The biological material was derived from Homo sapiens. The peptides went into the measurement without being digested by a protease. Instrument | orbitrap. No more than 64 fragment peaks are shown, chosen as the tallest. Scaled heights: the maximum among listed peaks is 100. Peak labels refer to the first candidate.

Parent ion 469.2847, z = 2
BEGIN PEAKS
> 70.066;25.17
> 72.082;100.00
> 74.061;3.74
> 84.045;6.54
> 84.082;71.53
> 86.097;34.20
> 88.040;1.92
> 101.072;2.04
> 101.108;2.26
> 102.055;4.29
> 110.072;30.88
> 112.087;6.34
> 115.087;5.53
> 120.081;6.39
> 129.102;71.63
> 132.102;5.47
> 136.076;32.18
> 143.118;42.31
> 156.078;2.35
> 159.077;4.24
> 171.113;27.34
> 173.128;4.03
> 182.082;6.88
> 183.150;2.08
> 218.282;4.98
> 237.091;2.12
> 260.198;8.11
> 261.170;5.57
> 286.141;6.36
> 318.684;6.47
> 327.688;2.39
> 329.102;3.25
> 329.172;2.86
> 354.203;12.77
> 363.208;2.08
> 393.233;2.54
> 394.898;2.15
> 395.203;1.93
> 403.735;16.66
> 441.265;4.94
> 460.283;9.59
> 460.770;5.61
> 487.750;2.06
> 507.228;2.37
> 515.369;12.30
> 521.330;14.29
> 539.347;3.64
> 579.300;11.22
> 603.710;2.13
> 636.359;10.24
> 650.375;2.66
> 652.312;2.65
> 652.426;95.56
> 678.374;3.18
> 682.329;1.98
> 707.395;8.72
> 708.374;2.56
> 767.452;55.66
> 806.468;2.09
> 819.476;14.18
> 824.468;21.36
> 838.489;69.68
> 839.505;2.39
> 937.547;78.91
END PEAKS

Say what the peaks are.
132.102 = y1 +L | 260.198 = y2 +K | 515.369 = y4 +RV | 652.426 = y5 +H | 767.452 = y6 +D | 838.489 = y7 +A | 171.113 = b2 +VA | 286.141 = b3 +D | 579.300 = b5 +HR | 678.374 = b6 +V | 806.468 = b7 +K | 403.735 = b7++ | 143.118 = a2 | 650.375 = a6 | 460.283 = p-H2O++ | 460.770 = p-NH3++ | 393.233 = HRV internal | 521.330 = HRVK internal | 72.082 = imm(V) | 84.082 = imm(K-NH3) | 86.097 = imm(L/I) | 88.040 = imm(D) | 101.108 = imm(K) | 110.072 = imm(H) | 112.087 = imm(R-NH3)

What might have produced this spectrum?
VADHRVKL
Confidence: almost certain, 99%